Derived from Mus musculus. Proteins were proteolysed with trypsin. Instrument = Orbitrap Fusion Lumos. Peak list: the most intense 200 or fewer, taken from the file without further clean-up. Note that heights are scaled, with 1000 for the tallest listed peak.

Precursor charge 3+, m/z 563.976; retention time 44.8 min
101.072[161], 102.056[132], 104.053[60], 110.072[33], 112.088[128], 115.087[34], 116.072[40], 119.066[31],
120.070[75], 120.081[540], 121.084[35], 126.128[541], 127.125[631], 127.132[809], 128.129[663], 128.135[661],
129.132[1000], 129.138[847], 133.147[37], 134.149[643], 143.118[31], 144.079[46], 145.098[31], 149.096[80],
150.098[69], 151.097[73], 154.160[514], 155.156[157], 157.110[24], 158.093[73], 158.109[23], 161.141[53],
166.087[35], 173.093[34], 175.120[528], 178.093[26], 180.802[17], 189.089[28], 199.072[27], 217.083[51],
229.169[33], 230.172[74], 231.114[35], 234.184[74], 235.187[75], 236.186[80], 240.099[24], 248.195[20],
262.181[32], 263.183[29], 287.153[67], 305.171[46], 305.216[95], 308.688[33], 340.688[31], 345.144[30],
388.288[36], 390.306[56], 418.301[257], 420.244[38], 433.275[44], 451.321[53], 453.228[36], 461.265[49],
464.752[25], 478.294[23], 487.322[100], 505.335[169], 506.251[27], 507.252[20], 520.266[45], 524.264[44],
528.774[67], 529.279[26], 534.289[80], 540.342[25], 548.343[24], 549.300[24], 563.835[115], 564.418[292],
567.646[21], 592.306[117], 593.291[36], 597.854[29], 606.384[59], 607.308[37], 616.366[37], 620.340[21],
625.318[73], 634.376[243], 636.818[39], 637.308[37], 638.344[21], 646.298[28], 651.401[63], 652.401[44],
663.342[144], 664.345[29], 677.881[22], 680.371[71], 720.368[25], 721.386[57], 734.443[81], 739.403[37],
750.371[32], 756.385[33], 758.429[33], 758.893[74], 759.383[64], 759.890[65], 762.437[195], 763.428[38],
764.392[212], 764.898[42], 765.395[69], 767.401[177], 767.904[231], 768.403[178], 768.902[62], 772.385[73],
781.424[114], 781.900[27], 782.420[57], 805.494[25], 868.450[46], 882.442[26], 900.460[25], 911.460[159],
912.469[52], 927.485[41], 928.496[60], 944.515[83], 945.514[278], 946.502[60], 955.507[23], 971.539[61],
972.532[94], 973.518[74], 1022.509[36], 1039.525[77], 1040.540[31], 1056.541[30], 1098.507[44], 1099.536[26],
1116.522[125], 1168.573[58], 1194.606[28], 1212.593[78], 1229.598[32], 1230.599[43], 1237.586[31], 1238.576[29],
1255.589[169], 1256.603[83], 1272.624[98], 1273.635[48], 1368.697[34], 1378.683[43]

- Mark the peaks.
  Q immonium = 101.072, E immonium = 102.056, M immonium = 104.053, R-NH3 immonium = 112.088, F immonium = 120.081, F immonium M+1 = 121.084, reporter = 126.128, reporter = 127.125, reporter = 127.132, reporter = 128.129, reporter = 128.135, reporter = 129.132, reporter = 129.138, reporter = 133.147, reporter = 134.149, internal-TA-CO = 145.098, y1-H2O = 157.110, y1-NH3 = 158.093, internal-TA = 173.093, y1 = 175.120, internal-SE-CO = 189.089, internal-SE-H2O = 199.072, internal-SE = 217.083, y4++ = 305.171, whole tag = 305.216, y5++ = 340.688, internal-SEQ = 345.144, a1 = 390.306, b1 = 418.301, y3-NH3 = 461.265, y7++ = 464.752, y3 = 478.294, b2-H2O = 487.322, b2 = 505.335, y8-NH3++ = 520.266, y8++ = 528.774, y8++ M+1 = 529.279, y4-NH3 = 592.306, a3 = 606.384, b3-H2O = 616.366, b3 = 634.376, y10++ = 636.818, y5-NH3 = 663.342, y5-NH3 M+1 = 664.345, y5 = 680.371, a4 = 734.443, b4 = 762.437, y6-NH3 = 764.392, y6-NH3 M+1 = 765.395, y6 = 781.424, y6 M+1 = 782.420, y7-NH3 = 911.460, y7-NH3 M+1 = 912.469, y7 = 928.496, y8-NH3 = 1039.525, y8 = 1056.541, y9-NH3 = 1168.573, y10-NH3 = 1255.589, y10-NH3 M+1 = 1256.603, y10 = 1272.624, y10 M+1 = 1273.635

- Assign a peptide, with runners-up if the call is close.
  [TMTpro]-ISEQFTAMFRR
Reliability: 0.99